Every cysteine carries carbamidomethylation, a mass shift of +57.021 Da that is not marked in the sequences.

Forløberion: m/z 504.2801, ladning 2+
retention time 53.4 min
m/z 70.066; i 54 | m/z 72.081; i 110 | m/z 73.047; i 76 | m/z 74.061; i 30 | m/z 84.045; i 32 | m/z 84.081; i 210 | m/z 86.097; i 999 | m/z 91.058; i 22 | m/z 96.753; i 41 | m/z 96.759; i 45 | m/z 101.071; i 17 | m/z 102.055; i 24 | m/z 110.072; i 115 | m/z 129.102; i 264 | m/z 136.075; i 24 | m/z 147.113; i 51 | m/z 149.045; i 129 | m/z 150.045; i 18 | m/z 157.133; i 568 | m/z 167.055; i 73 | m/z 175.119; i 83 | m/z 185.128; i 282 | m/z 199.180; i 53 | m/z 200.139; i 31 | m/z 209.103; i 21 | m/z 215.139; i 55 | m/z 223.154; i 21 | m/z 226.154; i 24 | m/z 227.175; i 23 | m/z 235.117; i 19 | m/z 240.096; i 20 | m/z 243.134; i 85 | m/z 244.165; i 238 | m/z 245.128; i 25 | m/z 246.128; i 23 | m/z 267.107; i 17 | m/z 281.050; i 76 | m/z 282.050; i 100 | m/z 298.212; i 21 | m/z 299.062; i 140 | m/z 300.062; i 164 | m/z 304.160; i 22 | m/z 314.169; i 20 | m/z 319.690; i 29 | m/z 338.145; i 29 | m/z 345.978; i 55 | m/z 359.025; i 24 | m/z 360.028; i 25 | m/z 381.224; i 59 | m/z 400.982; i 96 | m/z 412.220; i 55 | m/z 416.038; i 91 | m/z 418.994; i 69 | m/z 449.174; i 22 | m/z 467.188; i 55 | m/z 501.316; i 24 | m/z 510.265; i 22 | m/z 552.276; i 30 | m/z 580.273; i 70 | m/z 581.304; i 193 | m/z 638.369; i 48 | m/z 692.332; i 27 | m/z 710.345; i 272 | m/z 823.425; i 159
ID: ALIEAEHPK (0.99)
Modified residues: none; Chemical formula: C45H74N12O14; Bond coverage: 7 of 8; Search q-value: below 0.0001; Measured neutral mass: 1006.546 Da; Order not fixed by the main ion series: A1-L2
Fragment matches: 147.113 = y1 | 244.165 = y2 | 381.224 = y3 | 510.265 = y4 | 581.304 = y5 | 710.345 = y6 | 823.425 = y7 | 412.220 = y7^2+ | 185.128 = b2 | 298.212 = b3 | 129.102 = y1-H2O | 226.154 = y2-H2O | 692.332 = y6-H2O | 157.133 = a2 | 199.180 = int LI-CO | 215.139 = int IE-CO | 227.175 = int LI | 235.117 = int HP | 243.134 = int IE | 267.107 = int EH | 314.169 = int IEA | 338.145 = int AEH | 467.188 = int EAEH | 70.066 = imm P | 84.045 = imm E-H2O | 84.081 = imm K-NH3 | 86.097 = imm L/I | 102.055 = imm E | 110.072 = imm H

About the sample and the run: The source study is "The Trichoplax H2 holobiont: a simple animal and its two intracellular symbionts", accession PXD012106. Sample species: Trichoplax sp. H2. Experimental condition: material: whole animals. Proteolysis was carried out with trypsin. The fragmentation method was HCD, and the measurements were made on Q Exactive.